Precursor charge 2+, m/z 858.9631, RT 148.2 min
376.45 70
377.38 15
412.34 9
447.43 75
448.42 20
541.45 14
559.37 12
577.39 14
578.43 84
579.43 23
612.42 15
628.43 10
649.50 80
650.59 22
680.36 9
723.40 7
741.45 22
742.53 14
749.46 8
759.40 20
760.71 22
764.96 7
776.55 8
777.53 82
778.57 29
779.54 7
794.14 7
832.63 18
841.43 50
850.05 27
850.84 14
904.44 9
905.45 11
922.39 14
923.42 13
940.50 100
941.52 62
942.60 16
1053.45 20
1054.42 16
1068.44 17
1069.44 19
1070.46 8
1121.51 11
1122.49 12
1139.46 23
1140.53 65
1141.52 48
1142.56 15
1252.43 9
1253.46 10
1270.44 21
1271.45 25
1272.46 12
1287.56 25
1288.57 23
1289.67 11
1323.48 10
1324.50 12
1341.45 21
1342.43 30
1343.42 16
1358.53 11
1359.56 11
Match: STGLAFSLYQAMAK(tmt) 0.99
PTMs: a TMT 6/10/11-plex tag on K14 | Chemical formula: C75[13C]4H126N17[15N]O22S | Theoretical neutral mass: 1715.9119 Da | Error: -0.2 ppm | Matched intensity: 61% | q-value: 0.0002 | Protein match: Serpin H1 (Serpinh1, P19324) | Protein positions: 46-59 | Species: Mus musculus | Precursor neutral mass: 1715.912 Da
Interpreted peaks:
| m/z | ion |
|---|---|
| 376.45 | y1 |
| 447.43 | y2 |
| 578.43 | y3 |
| 649.50 | y4 |
| 1053.45 | y7 |
| 1140.53 | y8 |
| 1287.56 | y9 |
| 764.96 | y12²⁺ |
| 577.39 | b6 |
| 1068.44 | b10 |
| 1139.46 | b11 |
| 1270.44 | b12 |
| 412.34 | b5-H2O |
| 559.37 | b6-H2O |
| 1121.51 | b11-H2O |
| 759.40 | b8-H2O or y5-H2O |
| 777.53 | y5 or b8 |
| 922.39 | b9-H2O or y6-H2O |
| 940.50 | y6 or b9 |
| 850.05 | p-H2O²⁺ |
| 377.38 | y1 isotope |
| 448.42 | y2 isotope |
| 579.43 | y3 isotope |
| 650.59 | y4 isotope |
| 1054.42 | y7 isotope |
| 1141.52 | y8 isotope |
| 1288.57 | y9 isotope |

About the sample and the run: Source species: Mus musculus. Recorded for this sample: strain: C2C12; material: myoblast cells; treatment: APEX-galectin-1 proximity labeling; extract: streptavidin enrichment of biotinylated proteins. Peptides were produced with trypsin as the protease. The measurements used Orbitrap Fusion as the mass spectrometer and CID for fragmentation. Expect fragment mass errors of up to 0.5 m/z.